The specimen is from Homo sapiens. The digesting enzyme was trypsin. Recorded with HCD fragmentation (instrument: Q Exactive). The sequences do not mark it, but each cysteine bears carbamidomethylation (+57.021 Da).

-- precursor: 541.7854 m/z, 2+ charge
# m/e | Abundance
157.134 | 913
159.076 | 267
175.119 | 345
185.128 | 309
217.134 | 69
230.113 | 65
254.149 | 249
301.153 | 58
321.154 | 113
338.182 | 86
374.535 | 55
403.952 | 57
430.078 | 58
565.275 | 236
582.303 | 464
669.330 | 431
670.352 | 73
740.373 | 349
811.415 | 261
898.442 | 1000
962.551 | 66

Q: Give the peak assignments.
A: 157.134 a2, 159.076 int(SA), 175.119 y1, 185.128 b2, 230.113 int(SAA), 254.149 b3-H2O, 321.154 y2-NH3, 338.182 y2, 565.275 y4-NH3, 582.303 y4, 669.330 y5, 740.373 y6, 811.415 y7, 898.442 y8

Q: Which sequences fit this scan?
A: ALSAASPFYR (near certain, 99%)

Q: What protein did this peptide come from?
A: Glutamate--cysteine ligase catalytic subunit (GCLC, P48506), residues 278 to 287.